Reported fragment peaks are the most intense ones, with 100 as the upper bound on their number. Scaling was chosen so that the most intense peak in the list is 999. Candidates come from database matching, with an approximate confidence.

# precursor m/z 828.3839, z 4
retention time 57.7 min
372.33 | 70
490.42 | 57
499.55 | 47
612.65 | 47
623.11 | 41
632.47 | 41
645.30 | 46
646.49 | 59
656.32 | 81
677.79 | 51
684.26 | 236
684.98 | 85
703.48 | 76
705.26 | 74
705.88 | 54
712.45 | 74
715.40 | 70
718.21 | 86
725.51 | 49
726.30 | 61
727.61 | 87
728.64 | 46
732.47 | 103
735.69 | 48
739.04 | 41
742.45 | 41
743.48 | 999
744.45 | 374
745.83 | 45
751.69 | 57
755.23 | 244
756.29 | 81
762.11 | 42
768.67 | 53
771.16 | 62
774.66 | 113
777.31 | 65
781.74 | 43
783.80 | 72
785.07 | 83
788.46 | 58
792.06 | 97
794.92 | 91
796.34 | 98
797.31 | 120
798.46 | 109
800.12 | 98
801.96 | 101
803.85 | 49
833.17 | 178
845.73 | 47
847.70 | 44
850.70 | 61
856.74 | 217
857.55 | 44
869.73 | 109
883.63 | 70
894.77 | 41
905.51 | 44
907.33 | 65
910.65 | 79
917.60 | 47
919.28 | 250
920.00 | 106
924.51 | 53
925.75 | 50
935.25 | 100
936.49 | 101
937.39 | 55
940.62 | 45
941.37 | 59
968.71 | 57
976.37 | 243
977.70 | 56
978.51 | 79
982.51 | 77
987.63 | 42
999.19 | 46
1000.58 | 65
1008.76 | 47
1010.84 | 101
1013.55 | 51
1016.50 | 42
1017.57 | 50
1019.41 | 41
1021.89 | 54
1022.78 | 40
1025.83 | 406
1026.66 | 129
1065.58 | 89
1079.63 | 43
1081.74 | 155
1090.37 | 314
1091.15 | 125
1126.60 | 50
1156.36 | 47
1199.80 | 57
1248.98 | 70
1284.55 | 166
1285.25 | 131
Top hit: N[Deamidated]HEEEMNALRGQVGGDVNVEMDAAPGVDLSR [about even, 40%] / NHEEEMNALRGQ[Deamidated]VGGDVNVEMDAAPGVDLSR [less likely, 30%] / NHEEEMN[Deamidated]ALRGQVGGDVNVEMDAAPGVDLSR [less likely, 20%]
Localization is not certain.
Fragment ions under the best match: 646.49 = y_6, 727.61 = b_20 3+, 743.48 = y_7, 744.45 = y_7 isotope, 755.23 = b_13 2+, 796.34 = y_8-H2O, 833.17 = b_23 3+, 869.73 = b_16 2+, 919.28 = b_17 2+, 976.37 = b_18 2+, 982.51 = y_10-H2O, 1000.58 = y_10, 1025.83 = b_19 2+, 1081.74 = b_20-H2O 2+, 1090.37 = b_20 2+, 1284.55 = b_24 2+

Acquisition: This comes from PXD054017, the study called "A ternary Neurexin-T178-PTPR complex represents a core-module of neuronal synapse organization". The study's record names Mus musculus and Rattus norvegicus. Enzyme: trypsin. The fragment scans are low resolution (about ±0.5 m/z).